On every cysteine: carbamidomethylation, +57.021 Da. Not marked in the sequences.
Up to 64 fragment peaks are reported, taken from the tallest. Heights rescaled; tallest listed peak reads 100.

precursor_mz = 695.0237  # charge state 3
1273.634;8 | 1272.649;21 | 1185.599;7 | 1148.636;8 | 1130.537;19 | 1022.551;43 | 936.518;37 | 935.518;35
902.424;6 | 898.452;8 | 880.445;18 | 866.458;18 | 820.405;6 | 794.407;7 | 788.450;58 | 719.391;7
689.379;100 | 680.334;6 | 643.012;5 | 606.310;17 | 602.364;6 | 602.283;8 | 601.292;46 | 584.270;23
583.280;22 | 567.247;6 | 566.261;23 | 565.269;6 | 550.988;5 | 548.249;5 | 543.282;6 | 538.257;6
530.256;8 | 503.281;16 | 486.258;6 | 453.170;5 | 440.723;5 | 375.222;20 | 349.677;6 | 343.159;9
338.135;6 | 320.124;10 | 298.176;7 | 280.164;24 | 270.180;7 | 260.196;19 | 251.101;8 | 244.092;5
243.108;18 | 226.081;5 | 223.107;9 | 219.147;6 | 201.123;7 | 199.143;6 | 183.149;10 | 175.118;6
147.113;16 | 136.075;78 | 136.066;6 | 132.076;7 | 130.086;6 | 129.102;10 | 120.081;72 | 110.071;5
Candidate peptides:
* NQGSTLPLSYSFVSVQDLK (99%)
Error: -6.7 ppm
Matched intensity: 78%
Source protein: CST complex subunit CTC1 (CTC1, Q2NKJ3)
Protein positions: 56-74
Measured neutral mass: 2082.049 Da
Explained peaks: 147.113 [y1] | 260.196 [y2] | 375.222 [y3] | 503.281 [y4] | 689.379 [y6] | 788.450 [y7] | 935.518 [y8] | 1022.551 [y9] | 1272.649 [y11] | 243.108 [b2] | 601.292 [b6] | 898.452 [b9] | 129.102 [y1-H2O] | 130.086 [y1-NH3] | 486.258 [y4-NH3] | 226.081 [b2-NH3] | 583.280 [b6-H2O] | 584.270 [b6-NH3] | 680.334 [b7-H2O] | 794.407 [b8-NH3] | 880.445 [b9-H2O] | 1130.537 [b11-H2O] | 201.123 [int. LS] | 223.107 [int. SY-CO] | 244.092 [int. QD] | 251.101 [int. SY] | 280.164 [int. PLS-H2O] | 298.176 [int. PLS] | 320.124 [int. SYS-H2O] | 338.135 [int. SYS] | 343.159 [int. VQD] | 120.081 [immonium F] | 136.075 [immonium Y] | 936.518 [y8 M+1]

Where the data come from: The sample analysed here came from Homo sapiens. The protease here was trypsin. MS2 fragmentation method: HCD.